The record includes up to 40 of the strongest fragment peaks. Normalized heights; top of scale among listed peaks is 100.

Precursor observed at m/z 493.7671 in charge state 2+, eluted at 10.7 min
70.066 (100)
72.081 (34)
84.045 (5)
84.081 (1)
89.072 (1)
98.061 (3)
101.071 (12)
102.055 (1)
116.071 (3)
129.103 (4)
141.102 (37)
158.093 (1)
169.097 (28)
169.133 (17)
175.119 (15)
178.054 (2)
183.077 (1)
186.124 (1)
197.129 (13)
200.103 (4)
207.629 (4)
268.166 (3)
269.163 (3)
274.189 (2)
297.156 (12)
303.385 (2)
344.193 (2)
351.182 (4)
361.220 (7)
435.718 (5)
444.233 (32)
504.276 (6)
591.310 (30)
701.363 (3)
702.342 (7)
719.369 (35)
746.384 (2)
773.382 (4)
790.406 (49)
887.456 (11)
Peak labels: imm(P) = 70.066, imm(V) = 72.081, imm(Q-NH3) = 84.045, imm(Q) = 101.071, internal PA-CO = 141.102, y1-NH3 = 158.093, internal PA = 169.097, a2 = 169.133, y1 = 175.119, b2 = 197.129, internal AQ = 200.103, b3 = 268.166, y2 = 274.189, internal PAQ = 297.156, y3-NH3 = 344.193, y6-H2O 2+ = 351.182, y3 = 361.220, y8-NH3 2+ = 435.718, y8 2+ = 444.233, y4 = 504.276, y5 = 591.310, y6-H2O = 701.363, y6-NH3 = 702.342, y6 = 719.369, y7-NH3 = 773.382, y7 = 790.406, y8 = 887.456
Proposed peptide: VPAQSE[+14.0157]SVR, 90%
Modifications: methylation on E6; Chemical formula: C41H71N13O15; Calculated monoisotopic mass: 985.5193 Da; Explained intensity: 94%; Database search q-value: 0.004; Source protein: Vasodilator-stimulated phosphoprotein (VASP, P50552); Organism: Homo sapiens; Order taken from the database: none

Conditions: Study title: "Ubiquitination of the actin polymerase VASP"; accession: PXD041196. Sample origin: Homo sapiens. Experimental condition: strain: HEK293; material: immunoprecipitated Myc-VASP gel band; genotype: overexpression of Myc-tagged human VASP; treatment: MG-132; dose: 10 µM; time: 1 h; extract: Myc immunoprecipitation. Proteins were cut into peptides with trypsin. Tandem mass spectra were obtained on Q Exactive HF by means of HCD fragmentation.